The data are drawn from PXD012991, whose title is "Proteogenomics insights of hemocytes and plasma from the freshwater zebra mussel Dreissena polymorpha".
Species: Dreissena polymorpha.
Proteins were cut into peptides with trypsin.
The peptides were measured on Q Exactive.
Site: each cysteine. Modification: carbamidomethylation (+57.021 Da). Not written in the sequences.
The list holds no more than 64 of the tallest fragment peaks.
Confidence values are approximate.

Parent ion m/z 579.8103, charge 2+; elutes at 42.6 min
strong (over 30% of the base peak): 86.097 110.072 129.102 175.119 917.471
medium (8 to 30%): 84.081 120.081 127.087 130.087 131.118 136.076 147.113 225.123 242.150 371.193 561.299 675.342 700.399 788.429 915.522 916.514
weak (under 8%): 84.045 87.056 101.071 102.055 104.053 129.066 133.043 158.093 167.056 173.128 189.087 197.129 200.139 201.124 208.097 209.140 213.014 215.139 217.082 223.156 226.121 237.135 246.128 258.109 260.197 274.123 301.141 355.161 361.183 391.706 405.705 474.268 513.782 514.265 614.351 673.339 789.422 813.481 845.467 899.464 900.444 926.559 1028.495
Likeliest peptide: LQELNSIADR (99%)
Modified residues: none | Calculated mass: 1157.6041 Da | Precursor mass error: +1.7 ppm | Matched intensity: 49% | Bonds covered: 7 of 9 | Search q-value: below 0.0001 | Stretches of unproven order: L1-Q2, A8-D9
Ion assignments:
* 86.097 = imm(L/I)
* 917.471 = y8
* 175.119 = y1
* 242.150 = b2
* 788.429 = y7
* 675.342 = y6
* 225.123 = b2-NH3
* 371.193 = b3
* 561.299 = y5
* 514.265 = y9-H2O^2+
* 84.045 = imm(E-H2O)
* 1028.495 = y9-NH3
* 361.183 = y3
* 102.055 = imm(E)
* 101.071 = imm(Q)
* 899.464 = y8-H2O
* 474.268 = y4
* 258.109 = QE internal
* 900.444 = y8-NH3
* 158.093 = y1-NH3
* 173.128 = SI-CO internal
* 201.124 = SI internal
* 87.056 = imm(N)